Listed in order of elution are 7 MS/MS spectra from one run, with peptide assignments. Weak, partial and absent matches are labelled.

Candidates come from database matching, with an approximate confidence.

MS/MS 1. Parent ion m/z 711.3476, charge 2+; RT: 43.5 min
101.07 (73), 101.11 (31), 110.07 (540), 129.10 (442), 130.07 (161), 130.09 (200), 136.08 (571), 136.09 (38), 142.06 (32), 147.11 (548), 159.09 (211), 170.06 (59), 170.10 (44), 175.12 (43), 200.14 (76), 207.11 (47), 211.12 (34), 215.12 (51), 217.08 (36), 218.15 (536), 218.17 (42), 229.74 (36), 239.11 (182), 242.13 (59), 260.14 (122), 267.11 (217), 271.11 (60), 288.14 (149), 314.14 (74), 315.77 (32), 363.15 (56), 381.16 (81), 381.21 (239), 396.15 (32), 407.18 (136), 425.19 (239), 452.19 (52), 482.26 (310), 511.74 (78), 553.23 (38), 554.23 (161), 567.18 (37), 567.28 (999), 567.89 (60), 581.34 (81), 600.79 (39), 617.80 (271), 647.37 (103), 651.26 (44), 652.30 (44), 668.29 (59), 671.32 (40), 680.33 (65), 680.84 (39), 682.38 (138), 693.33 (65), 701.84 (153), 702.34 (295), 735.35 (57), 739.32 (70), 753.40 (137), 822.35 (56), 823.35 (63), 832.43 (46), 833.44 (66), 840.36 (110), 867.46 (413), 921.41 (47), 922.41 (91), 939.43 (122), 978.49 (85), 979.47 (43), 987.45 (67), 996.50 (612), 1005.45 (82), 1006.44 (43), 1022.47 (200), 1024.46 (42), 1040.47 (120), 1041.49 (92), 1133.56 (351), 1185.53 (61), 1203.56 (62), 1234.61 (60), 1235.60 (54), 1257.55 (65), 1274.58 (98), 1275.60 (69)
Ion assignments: [(567.28, "y10^2"), (996.50, "y9"), (136.08, "immonium Y"), (147.11, "y1"), (110.07, "immonium H"), (218.15, "y2"), (129.10, "y1-H2O"), (867.46, "y8"), (1133.56, "y10"), (482.26, "y4"), (702.34, "prec-NH3^2"), (617.80, "y11^2"), (425.19, "b3"), (381.21, "y3"), (267.11, "int(HE)"), (159.09, "immonium W"), (130.09, "y1-NH3"), (1022.47, "b9-H2O"), (239.11, "int(TH)"), (554.23, "b4"), (701.84, "prec-H2O^2"), (288.14, "b2"), (682.38, "y6"), (753.40, "y7"), (407.18, "b3-H2O"), (260.14, "a2"), (939.43, "b8"), (1040.47, "b9"), (840.36, "b7"), (1274.58, "b11"), (922.41, "b8-NH3"), (978.49, "y9-H2O"), (581.34, "y5"), (511.74, "b9-H2O^2"), (200.14, "y2-H2O"), (739.32, "b6"), (1257.55, "b11-NH3"), (823.35, "b7-NH3"), (1203.56, "b10"), (1185.53, "b10-H2O"), (1234.61, "y11"), (668.29, "b5"), (822.35, "b7-H2O"), (921.41, "b8-H2O"), (651.26, "b5-NH3"), (979.47, "y9-NH3"), (211.12, "int(TH-CO)"), (101.11, "immonium K")]
Rank 1: WTHENATVTYAK as its M+1 isotope
Assignment confidence: 99%
Molecular formula: C64H93N17O20 | Calculated mass: 1419.6783 Da | Neutral mass: 1420.681 Da (M+1 peak)

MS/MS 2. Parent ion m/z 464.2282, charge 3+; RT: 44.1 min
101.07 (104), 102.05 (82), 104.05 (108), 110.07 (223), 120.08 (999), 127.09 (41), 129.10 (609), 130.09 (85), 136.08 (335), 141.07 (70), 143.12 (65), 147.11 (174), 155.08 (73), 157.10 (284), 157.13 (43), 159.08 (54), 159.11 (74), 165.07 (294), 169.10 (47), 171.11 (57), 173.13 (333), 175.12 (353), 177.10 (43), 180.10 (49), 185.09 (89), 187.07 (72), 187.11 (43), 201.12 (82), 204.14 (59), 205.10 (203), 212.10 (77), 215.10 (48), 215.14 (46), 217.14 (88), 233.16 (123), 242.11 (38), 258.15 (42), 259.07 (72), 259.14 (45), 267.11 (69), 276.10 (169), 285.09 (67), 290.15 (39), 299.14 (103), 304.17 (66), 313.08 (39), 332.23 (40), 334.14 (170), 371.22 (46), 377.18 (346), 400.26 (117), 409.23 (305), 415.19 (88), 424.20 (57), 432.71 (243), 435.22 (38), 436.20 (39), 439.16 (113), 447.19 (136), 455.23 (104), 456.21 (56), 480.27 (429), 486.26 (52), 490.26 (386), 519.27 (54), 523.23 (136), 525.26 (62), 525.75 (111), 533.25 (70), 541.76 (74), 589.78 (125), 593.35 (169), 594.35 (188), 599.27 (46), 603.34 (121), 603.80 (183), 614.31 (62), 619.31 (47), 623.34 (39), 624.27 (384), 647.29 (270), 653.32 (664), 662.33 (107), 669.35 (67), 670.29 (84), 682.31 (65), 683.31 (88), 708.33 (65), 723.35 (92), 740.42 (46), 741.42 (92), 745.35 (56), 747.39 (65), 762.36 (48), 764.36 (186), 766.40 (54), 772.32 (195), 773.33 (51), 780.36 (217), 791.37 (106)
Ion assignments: [(120.08, "immonium F"), (129.10, "y1-H2O"), (157.10, "a2"), (110.07, "immonium H"), (603.80, "y10^2"), (147.11, "y1"), (525.75, "y8^2"), (185.09, "b2"), (130.09, "y1-NH3"), (204.14, "y2"), (187.11, "y2-NH3"), (332.23, "y3"), (435.22, "y11^3"), (242.11, "b3")]
Rank 1: SPGVFFDH[Carbamidomethyl]DKGK
Assignment confidence: 35%
Alternatives: SPGVFFDHDK[Carbamidomethyl]GK 5%; something else 60%
Neutral mass: 1389.663 Da

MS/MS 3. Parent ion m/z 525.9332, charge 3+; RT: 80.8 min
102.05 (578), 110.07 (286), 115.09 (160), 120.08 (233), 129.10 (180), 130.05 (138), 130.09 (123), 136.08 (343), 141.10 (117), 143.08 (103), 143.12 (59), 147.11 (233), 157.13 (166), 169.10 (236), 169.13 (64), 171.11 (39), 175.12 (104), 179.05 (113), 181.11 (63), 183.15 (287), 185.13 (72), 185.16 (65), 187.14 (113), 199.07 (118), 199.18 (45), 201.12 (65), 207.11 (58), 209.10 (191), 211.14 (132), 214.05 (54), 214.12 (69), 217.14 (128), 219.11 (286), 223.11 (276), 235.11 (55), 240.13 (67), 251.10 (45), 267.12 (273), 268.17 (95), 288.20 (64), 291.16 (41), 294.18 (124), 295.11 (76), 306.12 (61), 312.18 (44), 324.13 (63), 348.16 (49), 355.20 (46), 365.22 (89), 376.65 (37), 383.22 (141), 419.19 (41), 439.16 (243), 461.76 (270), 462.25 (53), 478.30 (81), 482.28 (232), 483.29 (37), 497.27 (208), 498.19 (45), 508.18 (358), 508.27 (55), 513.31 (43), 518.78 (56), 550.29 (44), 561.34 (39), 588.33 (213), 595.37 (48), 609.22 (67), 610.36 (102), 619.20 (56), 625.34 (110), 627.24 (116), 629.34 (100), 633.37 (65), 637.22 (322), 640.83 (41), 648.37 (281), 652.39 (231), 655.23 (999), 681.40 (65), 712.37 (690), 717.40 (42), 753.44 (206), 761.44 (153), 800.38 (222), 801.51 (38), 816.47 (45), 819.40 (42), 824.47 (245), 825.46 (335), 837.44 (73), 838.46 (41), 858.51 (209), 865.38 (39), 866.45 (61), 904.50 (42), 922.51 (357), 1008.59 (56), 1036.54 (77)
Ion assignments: [(136.08, "immonium Y"), (110.07, "immonium H"), (267.12, "a2"), (824.47, "y8"), (147.11, "y1"), (588.33, "y6"), (129.10, "y1-H2O"), (130.09, "y1-NH3"), (1036.54, "y10"), (295.11, "b2"), (518.78, "y10^2"), (640.83, "y12^2"), (291.16, "y3")]
Rank 1: YMLMPDHVPTVSGK as its M+1 isotope
Assignment confidence: 50%
Alternatives: something else 50%
Neutral mass: 1574.778 Da (M+1 peak)

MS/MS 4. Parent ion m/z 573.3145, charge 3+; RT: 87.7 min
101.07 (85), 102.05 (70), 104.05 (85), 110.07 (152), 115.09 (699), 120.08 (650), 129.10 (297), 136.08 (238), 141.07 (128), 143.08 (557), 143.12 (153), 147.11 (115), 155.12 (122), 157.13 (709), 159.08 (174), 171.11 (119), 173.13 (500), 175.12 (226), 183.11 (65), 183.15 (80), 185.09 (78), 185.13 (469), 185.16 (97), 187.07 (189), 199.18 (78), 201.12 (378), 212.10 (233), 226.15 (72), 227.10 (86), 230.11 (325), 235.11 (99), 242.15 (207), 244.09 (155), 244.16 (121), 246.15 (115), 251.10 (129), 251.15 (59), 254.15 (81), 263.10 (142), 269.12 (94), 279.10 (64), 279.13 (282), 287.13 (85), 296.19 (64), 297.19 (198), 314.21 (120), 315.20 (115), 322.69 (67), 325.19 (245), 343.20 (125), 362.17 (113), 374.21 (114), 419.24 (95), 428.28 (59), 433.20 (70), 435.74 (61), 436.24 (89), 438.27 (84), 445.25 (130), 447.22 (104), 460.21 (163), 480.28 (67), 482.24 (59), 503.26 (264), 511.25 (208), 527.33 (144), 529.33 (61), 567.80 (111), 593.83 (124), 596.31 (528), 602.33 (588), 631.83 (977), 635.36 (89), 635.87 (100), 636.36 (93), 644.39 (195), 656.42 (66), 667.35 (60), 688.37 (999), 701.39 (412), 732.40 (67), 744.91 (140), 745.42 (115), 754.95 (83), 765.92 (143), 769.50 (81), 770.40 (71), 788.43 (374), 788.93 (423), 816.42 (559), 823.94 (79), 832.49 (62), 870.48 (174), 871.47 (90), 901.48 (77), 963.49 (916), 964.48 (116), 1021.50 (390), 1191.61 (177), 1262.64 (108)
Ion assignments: [(688.37, "y13^2"), (631.83, "y12^2"), (115.09, "a2"), (120.08, "immonium F"), (143.08, "b2"), (596.31, "y11^2"), (788.93, "y15^2 isotope"), (1021.50, "y9"), (788.43, "y15^2"), (230.11, "b3"), (325.19, "b4-H2O"), (212.10, "b3-H2O"), (175.12, "y1"), (511.25, "y9^2"), (242.15, "int(LAG)"), (1191.61, "y11"), (744.91, "y14^2"), (445.25, "y4"), (343.20, "b4"), (314.21, "int(SIL)"), (964.48, "y8"), (315.20, "a4"), (246.15, "y2"), (374.21, "y3"), (567.80, "y10^2"), (1262.64, "y12"), (101.07, "immonium Q"), (438.27, "b5-H2O"), (823.94, "y16^2"), (102.05, "immonium E"), (296.19, "int(SIL-H2O)")]
Rank 1: AASILAGLGFDKEAQAR
Assignment confidence: 99%
Molecular formula: C75H124N22O24 | Calculated mass: 1716.9159 Da | Neutral mass: 1716.922 Da

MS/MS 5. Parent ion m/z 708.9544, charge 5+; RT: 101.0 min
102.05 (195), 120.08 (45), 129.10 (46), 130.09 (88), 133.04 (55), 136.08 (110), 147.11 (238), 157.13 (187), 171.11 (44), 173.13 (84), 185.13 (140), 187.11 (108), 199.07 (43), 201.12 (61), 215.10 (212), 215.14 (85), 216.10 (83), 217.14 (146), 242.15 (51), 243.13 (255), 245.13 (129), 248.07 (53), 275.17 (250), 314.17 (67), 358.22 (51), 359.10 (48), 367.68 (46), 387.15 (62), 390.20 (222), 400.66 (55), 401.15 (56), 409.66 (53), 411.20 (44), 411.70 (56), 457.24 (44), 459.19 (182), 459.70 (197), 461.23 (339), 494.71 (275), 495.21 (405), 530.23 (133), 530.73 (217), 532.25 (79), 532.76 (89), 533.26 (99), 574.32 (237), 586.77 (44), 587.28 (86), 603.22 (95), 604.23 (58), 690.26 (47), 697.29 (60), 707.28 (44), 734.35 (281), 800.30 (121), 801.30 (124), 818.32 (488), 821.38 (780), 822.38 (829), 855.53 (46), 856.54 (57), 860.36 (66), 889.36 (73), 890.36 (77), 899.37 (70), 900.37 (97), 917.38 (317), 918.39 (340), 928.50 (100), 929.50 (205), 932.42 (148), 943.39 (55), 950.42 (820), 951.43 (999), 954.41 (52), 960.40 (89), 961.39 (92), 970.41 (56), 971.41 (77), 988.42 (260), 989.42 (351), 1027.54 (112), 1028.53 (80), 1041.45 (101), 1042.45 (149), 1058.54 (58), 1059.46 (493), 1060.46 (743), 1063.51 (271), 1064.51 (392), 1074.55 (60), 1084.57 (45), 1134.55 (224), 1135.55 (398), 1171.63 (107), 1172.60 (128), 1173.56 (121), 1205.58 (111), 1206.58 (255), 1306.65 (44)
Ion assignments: [(951.43, "b7 isotope"), (950.42, "b7"), (1135.55, "y10 isotope"), (1064.51, "b8 isotope"), (1063.51, "b8"), (1206.58, "y11 isotope"), (147.11, "y1"), (1134.55, "y10"), (932.42, "b7-H2O"), (1205.58, "y11"), (533.26, "b8^2 2nd isotope"), (532.76, "b8^2 isotope"), (130.09, "y1-NH3"), (532.25, "b8^2"), (201.12, "y2-NH3"), (133.04, "immonium C(cam)"), (129.10, "y1-H2O"), (120.08, "immonium F")]
Rank 1: M[Oxidation]NWKC[Carbamidomethyl]LTLTAAFAGMAAALPAQADQLDNIMSAK as its M+1 isotope
Assignment confidence: 55%
Alternatives: something else 45%
Neutral mass: 3539.736 Da (M+1 peak)

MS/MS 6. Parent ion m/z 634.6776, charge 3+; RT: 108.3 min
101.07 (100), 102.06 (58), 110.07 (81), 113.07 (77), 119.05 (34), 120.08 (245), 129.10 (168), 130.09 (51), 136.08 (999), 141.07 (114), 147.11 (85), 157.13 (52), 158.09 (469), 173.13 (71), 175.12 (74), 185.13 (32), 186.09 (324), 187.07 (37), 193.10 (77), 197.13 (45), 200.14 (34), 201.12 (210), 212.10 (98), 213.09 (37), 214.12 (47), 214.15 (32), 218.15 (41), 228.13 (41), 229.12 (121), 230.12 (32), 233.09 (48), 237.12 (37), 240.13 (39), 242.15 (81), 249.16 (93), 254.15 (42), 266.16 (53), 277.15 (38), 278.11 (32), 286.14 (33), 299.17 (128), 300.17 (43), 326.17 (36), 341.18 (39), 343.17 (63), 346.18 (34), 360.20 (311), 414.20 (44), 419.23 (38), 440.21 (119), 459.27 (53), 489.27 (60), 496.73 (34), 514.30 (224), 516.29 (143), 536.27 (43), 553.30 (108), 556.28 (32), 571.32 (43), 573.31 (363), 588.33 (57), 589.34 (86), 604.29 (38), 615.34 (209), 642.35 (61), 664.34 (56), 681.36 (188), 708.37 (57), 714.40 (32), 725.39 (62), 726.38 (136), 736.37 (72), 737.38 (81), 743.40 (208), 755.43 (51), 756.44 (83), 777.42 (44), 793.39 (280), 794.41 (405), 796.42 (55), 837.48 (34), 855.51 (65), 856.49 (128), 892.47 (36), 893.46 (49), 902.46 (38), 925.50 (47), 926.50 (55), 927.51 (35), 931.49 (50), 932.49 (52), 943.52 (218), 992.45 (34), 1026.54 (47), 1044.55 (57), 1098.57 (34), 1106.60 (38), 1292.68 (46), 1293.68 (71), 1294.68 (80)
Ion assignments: [(136.08, "immonium Y"), (514.30, "y5"), (943.52, "y9"), (615.34, "y6"), (743.40, "y7"), (681.36, "b6"), (129.10, "y1-H2O"), (726.38, "y7-NH3"), (856.49, "y8"), (299.17, "y6-H2O^2"), (440.21, "b4"), (553.30, "b5"), (101.07, "immonium Q"), (212.10, "b2"), (147.11, "y1"), (725.39, "y7-H2O"), (664.34, "b6-NH3"), (926.50, "y9-NH3"), (130.09, "y1-NH3"), (925.50, "y9-H2O"), (1026.54, "b9-H2O"), (777.42, "b7-NH3"), (536.27, "b5-NH3"), (1106.60, "y10"), (326.17, "int(PDI)")]
Rank 1: NPDIIQLYSLQTPNGVK as its M+2 isotope
Assignment confidence: 99%
Molecular formula: C85H138N22O27 | Calculated mass: 1899.0102 Da | Neutral mass: 1901.011 Da (M+2 peak)

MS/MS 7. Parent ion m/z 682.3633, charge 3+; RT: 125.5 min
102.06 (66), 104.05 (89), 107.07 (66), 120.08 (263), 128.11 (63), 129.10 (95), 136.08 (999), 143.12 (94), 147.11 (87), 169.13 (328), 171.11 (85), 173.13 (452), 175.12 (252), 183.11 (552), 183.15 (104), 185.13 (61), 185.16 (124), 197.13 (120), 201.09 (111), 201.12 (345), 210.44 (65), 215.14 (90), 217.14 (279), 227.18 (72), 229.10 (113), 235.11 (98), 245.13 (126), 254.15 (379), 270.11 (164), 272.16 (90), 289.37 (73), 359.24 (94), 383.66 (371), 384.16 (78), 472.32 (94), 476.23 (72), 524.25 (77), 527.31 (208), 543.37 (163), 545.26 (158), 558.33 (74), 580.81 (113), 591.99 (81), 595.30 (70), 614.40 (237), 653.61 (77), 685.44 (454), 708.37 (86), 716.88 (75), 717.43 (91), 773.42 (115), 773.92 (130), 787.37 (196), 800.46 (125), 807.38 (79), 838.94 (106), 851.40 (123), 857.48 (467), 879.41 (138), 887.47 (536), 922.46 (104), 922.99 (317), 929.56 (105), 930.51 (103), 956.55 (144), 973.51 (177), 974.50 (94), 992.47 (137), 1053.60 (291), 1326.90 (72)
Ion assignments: [(183.11, "b2-H2O"), (887.47, "y17^2"), (857.48, "y9"), (685.44, "y7"), (173.13, "a2"), (254.15, "b3-H2O"), (201.12, "b2"), (169.13, "int(PV-CO)"), (922.99, "y18^2"), (1053.60, "y11"), (217.14, "int(MI-CO)"), (175.12, "y1"), (614.40, "y6"), (527.31, "y11^2"), (973.51, "y19^2"), (543.37, "y5"), (956.55, "y10"), (992.47, "b9"), (773.92, "y15^2 isotope"), (245.13, "int(MI)"), (800.46, "y8"), (197.13, "int(PV)"), (773.42, "y15^2"), (229.10, "int(PM)"), (838.94, "y16^2"), (359.24, "y3"), (472.32, "y4"), (272.16, "b3"), (104.05, "immonium M"), (708.37, "y14-NH3^2"), (716.88, "y14^2"), (227.18, "int(IL)"), (185.13, "int(AI)")]
Rank 1: VTAPMIDILPVGDAAAIIAR and a calcium ion in place of two protons (+37.947 Da), position not fixed by the fragments
Assignment confidence: 90%
Neutral mass: 2044.068 Da

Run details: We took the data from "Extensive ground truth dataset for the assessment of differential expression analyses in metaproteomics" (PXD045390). Proteins were proteolysed with trypsin. The fragmentation method was HCD, and the measurements were made on Orbitrap Exploris 480.